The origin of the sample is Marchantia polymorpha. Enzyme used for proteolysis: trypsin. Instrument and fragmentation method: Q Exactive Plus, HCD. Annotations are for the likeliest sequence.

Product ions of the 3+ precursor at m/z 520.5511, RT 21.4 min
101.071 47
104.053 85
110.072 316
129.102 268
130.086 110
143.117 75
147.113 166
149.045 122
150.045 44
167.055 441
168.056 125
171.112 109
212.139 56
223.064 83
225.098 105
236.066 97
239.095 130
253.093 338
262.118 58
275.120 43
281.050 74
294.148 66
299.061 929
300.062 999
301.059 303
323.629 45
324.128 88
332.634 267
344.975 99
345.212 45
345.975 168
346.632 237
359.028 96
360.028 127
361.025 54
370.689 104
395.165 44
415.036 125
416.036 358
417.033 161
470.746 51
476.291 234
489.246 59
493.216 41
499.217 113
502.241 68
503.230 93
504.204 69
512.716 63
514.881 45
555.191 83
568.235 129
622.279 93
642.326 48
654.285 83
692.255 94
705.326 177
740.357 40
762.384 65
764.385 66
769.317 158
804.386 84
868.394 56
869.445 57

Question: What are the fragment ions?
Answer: imm(Q) (101.071), imm(M) (104.053), imm(H) (110.072), y1-18 (129.102), y1-17 (130.086), y1 (147.113), a2 (225.098), b2 (253.093), y2 (294.148), b3 (324.128), b6(2+) (346.632), b4 (395.165), y4-64 (489.246), parent-64(3+) (499.217), y8(2+) (503.230), b9(2+) (504.204), parent-17(3+) (514.881), b5 (555.191), b10(2+) (568.235), y11-64(2+) (622.279), y11(2+) (654.285), b6 (692.255), y6-64 (705.326), y6 (769.317), y7 (868.394)

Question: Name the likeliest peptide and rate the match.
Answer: DHAAC[Carbamidomethyl]HVTDQMM[Oxidation]K
Confidence: strong
Lower-ranked matches: DHAAC[Carbamidomethyl]HVTDQM[Oxidation]MK, very weak
The peaks do not settle the modification site.

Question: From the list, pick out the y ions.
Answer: y1, y2, y6, y7, y8 and y11.

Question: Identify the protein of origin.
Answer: Asparagine synthetase [glutamine-hydrolyzing] (AXG93_1154s1970, A0A176WT12), residues 524 to 536; it is shared, with other genes numbering 1.

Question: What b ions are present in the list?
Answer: b2, b3, b4, b5, b6, b9 and b10.

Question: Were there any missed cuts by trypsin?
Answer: The peptide contains none.